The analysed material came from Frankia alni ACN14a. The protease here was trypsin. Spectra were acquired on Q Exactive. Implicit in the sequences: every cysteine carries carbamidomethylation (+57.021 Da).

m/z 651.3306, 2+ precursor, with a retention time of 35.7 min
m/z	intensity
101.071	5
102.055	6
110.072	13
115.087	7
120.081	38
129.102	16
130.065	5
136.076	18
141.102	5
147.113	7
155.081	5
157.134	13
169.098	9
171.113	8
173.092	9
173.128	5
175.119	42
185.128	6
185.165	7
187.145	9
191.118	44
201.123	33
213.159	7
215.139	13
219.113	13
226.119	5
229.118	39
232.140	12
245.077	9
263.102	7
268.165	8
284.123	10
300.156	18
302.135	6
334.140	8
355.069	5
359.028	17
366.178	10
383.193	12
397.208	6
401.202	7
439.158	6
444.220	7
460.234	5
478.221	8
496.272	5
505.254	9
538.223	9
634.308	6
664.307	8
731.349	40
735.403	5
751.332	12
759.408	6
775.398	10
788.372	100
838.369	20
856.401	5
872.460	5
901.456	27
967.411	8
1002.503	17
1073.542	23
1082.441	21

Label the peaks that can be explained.
788.37 → y8
175.12 → y1
731.35 → y7
229.12 → b2
201.12 → a2
901.46 → y9
1073.54 → y11
300.16 → b3
1002.50 → y10
215.14 → int(TL)
383.19 → b4-H2O
232.14 → y2
366.18 → y7++
284.12 → int(GPE)
505.25 → y5
187.15 → int(TL-CO)
173.09 → int(AT)
268.17 → int(LGP)
171.11 → int(LG)
401.20 → b4
302.14 → int(EAT)
397.21 → int(LGPE)
102.06 → imm. E
155.08 → int(GP)
496.27 → b5-H2O

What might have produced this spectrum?
  VEATLGPEMAAGR, secure, 99%

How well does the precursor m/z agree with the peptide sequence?
From the calculated m/z, 651.3295, an error of +1.6 ppm follows.